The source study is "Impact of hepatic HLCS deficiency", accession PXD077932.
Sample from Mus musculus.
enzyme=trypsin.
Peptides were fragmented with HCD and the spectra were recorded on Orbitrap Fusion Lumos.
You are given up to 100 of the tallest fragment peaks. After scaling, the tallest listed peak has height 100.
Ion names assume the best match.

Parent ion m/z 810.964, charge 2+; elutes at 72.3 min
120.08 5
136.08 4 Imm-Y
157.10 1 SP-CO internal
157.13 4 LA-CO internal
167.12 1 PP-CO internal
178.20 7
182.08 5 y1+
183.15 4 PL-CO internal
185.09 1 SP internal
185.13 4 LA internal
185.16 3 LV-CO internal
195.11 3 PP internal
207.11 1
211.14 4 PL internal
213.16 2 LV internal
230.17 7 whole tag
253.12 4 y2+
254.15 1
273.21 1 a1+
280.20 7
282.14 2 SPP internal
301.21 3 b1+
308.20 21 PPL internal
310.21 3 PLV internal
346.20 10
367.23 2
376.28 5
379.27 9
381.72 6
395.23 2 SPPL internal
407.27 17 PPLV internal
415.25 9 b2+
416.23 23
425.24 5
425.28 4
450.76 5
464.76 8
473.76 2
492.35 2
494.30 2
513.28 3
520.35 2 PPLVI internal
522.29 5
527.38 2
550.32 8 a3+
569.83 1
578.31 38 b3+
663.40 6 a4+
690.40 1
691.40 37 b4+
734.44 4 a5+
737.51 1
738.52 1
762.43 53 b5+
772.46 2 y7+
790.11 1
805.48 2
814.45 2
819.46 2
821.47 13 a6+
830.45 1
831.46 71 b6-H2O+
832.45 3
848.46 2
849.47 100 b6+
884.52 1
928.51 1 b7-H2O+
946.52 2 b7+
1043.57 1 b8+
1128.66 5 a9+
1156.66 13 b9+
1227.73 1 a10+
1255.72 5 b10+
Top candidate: (+229.16)-ANYLASPPLVIAY
Est. probability: 99%
Alternatives: none found
PTMs: a TMT 6/10/11-plex tag on the N-terminus
Molecular formula: C75[13C]4H122N15[15N]O20
Calculated monoisotopic mass: 1619.9126 Da
Protein's organism: Mus musculus
Neutral mass: 1619.913 Da
Order taken from the database: none